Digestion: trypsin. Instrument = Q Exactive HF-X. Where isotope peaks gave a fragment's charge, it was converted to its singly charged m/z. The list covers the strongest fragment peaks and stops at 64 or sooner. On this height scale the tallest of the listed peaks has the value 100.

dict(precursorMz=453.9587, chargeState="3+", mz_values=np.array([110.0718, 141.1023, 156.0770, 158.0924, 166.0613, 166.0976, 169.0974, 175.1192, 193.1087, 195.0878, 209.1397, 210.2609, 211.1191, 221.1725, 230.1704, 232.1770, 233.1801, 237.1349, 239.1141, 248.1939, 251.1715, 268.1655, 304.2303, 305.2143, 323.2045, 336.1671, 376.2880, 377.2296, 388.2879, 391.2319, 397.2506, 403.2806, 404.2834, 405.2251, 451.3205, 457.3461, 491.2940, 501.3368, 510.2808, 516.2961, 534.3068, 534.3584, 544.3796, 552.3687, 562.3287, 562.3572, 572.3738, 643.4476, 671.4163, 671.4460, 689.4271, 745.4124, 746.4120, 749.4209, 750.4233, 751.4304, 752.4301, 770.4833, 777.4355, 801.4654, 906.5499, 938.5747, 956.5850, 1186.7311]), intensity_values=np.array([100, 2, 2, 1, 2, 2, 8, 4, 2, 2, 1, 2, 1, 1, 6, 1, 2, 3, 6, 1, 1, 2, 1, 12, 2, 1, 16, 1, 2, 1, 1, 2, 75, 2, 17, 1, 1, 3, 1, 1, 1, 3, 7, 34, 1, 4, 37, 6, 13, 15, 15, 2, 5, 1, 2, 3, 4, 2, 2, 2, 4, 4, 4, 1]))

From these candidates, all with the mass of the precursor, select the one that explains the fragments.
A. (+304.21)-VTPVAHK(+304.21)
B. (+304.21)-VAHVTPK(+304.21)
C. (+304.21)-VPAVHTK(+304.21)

(+304.21)-VPAVHTK(+304.21), candidate C.

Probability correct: 99%
Labelled peaks: 451.3205 = y1 | 552.3687 = y2 | 689.4271 = y3 | 956.5850 = y6 | 404.2834 = b1 | 501.3368 = b2 | 572.3738 = b3 | 671.4460 = b4 | 534.3584 = y2-H2O | 671.4163 = y3-H2O | 770.4833 = y4-H2O | 938.5747 = y6-H2O | 376.2880 = a1 | 544.3796 = a3 | 643.4476 = a4 | 141.1023 = int(PA-CO) | 169.0974 = int(PA) | 209.1397 = int(VH-CO) | 211.1191 = int(HT-CO) | 237.1349 = int(VH) | 239.1141 = int(HT) | 268.1655 = int(PAV) | 405.2251 = int(PAVH) | 110.0718 = H immonium | 305.2143 = intact tag